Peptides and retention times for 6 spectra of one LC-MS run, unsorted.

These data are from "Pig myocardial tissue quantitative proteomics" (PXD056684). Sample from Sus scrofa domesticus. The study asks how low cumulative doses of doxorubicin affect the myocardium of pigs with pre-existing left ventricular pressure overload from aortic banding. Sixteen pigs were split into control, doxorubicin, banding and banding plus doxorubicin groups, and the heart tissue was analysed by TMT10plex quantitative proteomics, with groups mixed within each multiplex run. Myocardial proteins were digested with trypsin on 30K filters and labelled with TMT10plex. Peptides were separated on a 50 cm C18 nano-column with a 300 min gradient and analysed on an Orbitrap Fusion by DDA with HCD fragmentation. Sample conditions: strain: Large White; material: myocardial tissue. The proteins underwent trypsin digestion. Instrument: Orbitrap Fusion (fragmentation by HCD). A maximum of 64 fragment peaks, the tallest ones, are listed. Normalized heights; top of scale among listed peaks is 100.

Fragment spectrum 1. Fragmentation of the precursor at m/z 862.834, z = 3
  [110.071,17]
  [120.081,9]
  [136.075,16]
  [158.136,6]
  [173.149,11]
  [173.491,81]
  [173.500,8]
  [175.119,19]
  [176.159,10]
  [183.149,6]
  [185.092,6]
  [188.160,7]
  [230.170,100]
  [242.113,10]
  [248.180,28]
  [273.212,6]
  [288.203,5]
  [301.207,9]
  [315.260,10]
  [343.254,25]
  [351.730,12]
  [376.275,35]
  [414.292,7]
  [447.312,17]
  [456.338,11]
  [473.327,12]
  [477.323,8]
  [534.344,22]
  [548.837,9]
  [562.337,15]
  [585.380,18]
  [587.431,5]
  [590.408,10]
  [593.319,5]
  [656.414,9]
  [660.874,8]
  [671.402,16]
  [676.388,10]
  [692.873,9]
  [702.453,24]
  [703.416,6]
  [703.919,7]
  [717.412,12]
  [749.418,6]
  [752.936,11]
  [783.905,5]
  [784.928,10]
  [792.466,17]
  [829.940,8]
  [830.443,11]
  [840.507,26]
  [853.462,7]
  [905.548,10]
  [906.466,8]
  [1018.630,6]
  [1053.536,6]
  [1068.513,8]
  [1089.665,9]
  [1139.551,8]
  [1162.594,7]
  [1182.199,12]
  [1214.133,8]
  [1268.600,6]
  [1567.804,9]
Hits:
  (+229.16)-K(+229.16)N(+0.98)GGLGHM(+15.99)NIALLSDLTK(+229.16) (firm, 99%)
Labelled peaks: 110.071 [immonium H] | 230.170 [cleaved tag] | 351.730 [b2^2+] | 376.275 [y1] | 477.323 [y2] | 562.337 [b7^2+] | 587.431 [b1] | 590.408 [y3] | 692.873 [b9^2+] | 702.453 [b2] | 749.418 [b10^2+] | 784.928 [b11^2+] | 792.466 [y5] | 905.548 [y6] | 1018.630 [y7] | 1089.665 [y8]
Retention time: 129.9 min

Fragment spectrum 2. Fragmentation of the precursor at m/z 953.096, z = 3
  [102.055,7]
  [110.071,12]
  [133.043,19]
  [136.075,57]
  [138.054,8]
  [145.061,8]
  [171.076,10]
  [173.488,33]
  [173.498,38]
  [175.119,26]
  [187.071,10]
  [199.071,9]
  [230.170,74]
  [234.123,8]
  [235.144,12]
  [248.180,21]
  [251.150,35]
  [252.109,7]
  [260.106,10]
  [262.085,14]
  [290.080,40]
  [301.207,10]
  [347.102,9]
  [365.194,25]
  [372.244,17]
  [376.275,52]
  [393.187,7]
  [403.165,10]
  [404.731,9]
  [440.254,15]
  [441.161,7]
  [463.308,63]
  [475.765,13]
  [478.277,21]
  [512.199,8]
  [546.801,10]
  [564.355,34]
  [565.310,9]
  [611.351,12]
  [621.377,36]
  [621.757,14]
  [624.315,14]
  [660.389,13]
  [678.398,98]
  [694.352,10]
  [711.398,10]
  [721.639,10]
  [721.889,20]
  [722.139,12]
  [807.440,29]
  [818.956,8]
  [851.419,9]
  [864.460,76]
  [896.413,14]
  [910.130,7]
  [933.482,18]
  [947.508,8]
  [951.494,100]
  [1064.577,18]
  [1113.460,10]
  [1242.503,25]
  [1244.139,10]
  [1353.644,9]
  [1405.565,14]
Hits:
  IHNLSESDC(+57.02)GEYVC(+57.02)EISGEGGTSK(+229.16) (firm, 99%)
Labelled peaks: 102.055 [immonium E] | 110.071 [immonium H] | 133.043 [immonium C(cam)] | 136.075 [immonium Y] | 145.061 [internal-SG] | 187.071 [internal-GE] | 230.170 [cleaved tag] | 251.150 [b2] | 252.109 [internal-HN] | 260.106 [internal-VC(+57.02)] | 262.085 [internal-C(+57.02)E-CO] | 290.080 [internal-C(+57.02)E] | 347.102 [internal-C(+57.02)GE] | 365.194 [b3] | 376.275 [y1] | 403.165 [internal-C(+57.02)EI] | 463.308 [y2] | 478.277 [b4] | 564.355 [y3] | 565.310 [b5] | 621.377 [y4] | 621.757 [b11^2+] | 660.389 [y5-H2O] | 678.398 [y5] | 694.352 [b6] | 807.440 [y6] | 864.460 [y7] | 896.413 [b8] | 933.482 [y8-H2O] | 951.494 [y8] | 1064.577 [y9] | 1113.460 [b10] | 1242.503 [b11] | 1353.644 [y11] | 1405.565 [b12]
Retention time: 71.6 min

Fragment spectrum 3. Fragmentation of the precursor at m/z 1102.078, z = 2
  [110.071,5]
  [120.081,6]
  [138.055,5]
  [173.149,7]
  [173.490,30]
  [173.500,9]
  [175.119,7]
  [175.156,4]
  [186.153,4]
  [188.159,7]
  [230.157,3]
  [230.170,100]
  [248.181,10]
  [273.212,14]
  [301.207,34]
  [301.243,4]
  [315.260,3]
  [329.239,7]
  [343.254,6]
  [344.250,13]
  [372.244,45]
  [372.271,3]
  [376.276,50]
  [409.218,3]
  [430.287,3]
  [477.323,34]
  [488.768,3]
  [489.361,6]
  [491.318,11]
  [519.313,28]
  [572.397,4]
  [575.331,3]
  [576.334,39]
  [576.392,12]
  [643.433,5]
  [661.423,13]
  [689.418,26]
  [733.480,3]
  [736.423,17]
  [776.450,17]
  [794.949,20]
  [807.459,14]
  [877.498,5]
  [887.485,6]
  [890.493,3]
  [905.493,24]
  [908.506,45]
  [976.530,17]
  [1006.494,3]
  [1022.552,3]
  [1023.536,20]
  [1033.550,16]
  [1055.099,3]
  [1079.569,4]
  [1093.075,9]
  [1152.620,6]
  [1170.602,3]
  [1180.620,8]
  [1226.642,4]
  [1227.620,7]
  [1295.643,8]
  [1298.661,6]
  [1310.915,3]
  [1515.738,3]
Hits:
  (+229.16)-AAFGLSEAGFN(+0.98)TAC(+57.02)VTK(+229.16) (firm, 99%)
Labelled peaks: 120.081 [immonium F] | 230.170 [cleaved tag] | 273.212 [a1] | 301.207 [b1] | 344.250 [a2] | 372.244 [b2] | 376.276 [y1] | 477.323 [y2] | 491.318 [a3] | 519.313 [b3] | 576.334 [b4] | 576.392 [y3] | 661.423 [a5] | 689.418 [b5] | 736.423 [y4] | 776.450 [b6] | 807.459 [y5] | 877.498 [a7] | 887.485 [b7-H2O] | 890.493 [y6-H2O] | 905.493 [b7] | 908.506 [y6] | 976.530 [b8] | 1023.536 [y7] | 1033.550 [b9] | 1093.075 [p-H2O^2+] | 1152.620 [a10] | 1170.602 [y8] | 1180.620 [b10] | 1227.620 [y9] | 1295.643 [b11] | 1298.661 [y10]
Retention time: 165.3 min

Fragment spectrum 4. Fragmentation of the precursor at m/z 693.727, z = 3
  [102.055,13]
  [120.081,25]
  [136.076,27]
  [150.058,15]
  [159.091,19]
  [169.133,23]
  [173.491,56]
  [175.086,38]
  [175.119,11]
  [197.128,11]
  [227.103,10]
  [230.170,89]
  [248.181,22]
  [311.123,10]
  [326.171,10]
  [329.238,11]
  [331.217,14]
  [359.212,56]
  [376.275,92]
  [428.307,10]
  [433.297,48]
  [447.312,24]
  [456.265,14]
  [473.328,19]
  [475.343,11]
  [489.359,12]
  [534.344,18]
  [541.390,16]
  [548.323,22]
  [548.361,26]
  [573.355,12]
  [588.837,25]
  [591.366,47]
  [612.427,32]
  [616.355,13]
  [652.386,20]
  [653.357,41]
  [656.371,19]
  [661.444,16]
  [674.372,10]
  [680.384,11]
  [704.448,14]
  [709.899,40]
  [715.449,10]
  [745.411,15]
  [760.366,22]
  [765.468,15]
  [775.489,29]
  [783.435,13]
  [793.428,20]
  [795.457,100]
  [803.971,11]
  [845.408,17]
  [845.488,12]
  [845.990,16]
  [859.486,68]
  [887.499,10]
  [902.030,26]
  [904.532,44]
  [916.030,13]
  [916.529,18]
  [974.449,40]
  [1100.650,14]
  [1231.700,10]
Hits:
  (+229.16)-EPPVLITRPLEDQLVM (firm, 99%)
Labelled peaks: 102.055 [immonium E] | 150.058 [y1] | 230.170 [cleaved tag] | 331.217 [a1] | 359.212 [b1] | 456.265 [b2] | 652.386 [b4] | 765.468 [b5] | 795.457 [b12^2+] | 859.486 [b13^2+] | 916.030 [b14^2+] | 916.529 [b14^2+ isotope]
Retention time: 212.5 min

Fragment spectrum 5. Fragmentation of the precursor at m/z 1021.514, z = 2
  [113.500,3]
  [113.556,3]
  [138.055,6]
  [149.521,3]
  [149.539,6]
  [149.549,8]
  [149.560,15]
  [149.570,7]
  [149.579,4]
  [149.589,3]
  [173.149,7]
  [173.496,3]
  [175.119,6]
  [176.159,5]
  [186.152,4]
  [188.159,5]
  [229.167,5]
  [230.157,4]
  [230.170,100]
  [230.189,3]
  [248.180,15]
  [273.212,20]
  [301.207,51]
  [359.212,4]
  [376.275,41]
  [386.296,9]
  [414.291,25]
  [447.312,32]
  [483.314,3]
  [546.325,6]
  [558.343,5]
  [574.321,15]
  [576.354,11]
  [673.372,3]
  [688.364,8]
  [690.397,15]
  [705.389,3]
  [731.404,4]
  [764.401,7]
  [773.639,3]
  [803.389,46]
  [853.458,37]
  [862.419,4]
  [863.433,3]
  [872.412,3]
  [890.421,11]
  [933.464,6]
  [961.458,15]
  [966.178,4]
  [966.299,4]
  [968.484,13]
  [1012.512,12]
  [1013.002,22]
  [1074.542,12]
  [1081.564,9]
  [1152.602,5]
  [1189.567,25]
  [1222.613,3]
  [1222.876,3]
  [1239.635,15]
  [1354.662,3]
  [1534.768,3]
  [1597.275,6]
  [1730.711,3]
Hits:
  (+229.16)-ALC(+57.02)NDSALDYNEAK(+229.16) (firm, 99%)
Labelled peaks: 230.170 [cleaved tag] | 273.212 [a1] | 301.207 [b1] | 376.275 [y1] | 386.296 [a2] | 414.291 [b2] | 447.312 [y2] | 546.325 [a3] | 558.343 [y3-H2O] | 574.321 [b3] | 576.354 [y3] | 673.372 [y4-NH3] | 688.364 [b4] | 690.397 [y4] | 803.389 [b5] | 853.458 [y5] | 872.412 [b6-H2O] | 890.421 [b6] | 933.464 [a7] | 961.458 [b7] | 968.484 [y6] | 1012.512 [p-H2O^2+] | 1013.002 [p-NH3^2+] | 1074.542 [b8] | 1081.564 [y7] | 1152.602 [y8] | 1189.567 [b9] | 1222.613 [y9-NH3] | 1239.635 [y9] | 1354.662 [y10]
Retention time: 85.6 min

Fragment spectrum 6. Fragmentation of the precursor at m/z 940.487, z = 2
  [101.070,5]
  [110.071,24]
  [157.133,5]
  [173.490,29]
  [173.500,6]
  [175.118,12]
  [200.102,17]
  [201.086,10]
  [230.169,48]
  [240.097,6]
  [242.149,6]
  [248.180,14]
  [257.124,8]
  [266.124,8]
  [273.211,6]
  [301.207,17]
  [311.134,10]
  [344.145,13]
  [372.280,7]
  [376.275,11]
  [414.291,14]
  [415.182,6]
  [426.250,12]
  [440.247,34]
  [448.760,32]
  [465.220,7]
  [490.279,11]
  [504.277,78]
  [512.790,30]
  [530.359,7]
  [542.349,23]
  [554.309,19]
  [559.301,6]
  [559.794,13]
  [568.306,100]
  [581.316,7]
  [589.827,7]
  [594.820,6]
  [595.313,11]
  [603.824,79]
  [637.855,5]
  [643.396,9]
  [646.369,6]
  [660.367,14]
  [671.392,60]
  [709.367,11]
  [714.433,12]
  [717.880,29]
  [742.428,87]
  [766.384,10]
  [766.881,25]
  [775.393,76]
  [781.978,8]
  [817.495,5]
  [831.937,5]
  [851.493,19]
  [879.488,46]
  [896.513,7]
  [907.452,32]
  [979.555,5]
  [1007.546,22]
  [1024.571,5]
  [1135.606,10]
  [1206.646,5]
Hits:
  (+229.16)-ALQEAHQQALDDLQA (firm, 99%)
Labelled peaks: 101.070 [immonium Q] | 110.071 [immonium H] | 200.102 [y2-H2O] | 201.086 [y2-NH3] | 230.169 [cleaved tag] | 242.149 [internal-LQ] | 257.124 [internal-QQ] | 266.124 [internal-HQ] | 273.211 [a1] | 301.207 [b1] | 344.145 [internal-LDD] | 414.291 [b2] | 415.182 [internal-ALDD] | 465.220 [internal-AHQQ] | 504.277 [b7^2+] | 542.349 [b3] | 559.301 [b8-H2O^2+] | 559.794 [b8-NH3^2+] | 568.306 [b8^2+] | 594.820 [b9-H2O^2+] | 595.313 [b9-NH3^2+] | 603.824 [b9^2+] | 643.396 [a4] | 660.367 [b10^2+] | 671.392 [b4] | 709.367 [b11-NH3^2+] | 714.433 [a5] | 717.880 [b11^2+] | 742.428 [b5] | 766.384 [b12-H2O^2+] | 766.881 [b12-NH3^2+] | 775.393 [b12^2+] | 831.937 [b13^2+] | 851.493 [a6] | 879.488 [b6] | 979.555 [a7] | 1007.546 [b7] | 1135.606 [b8] | 1206.646 [b9]
Retention time: 88.3 min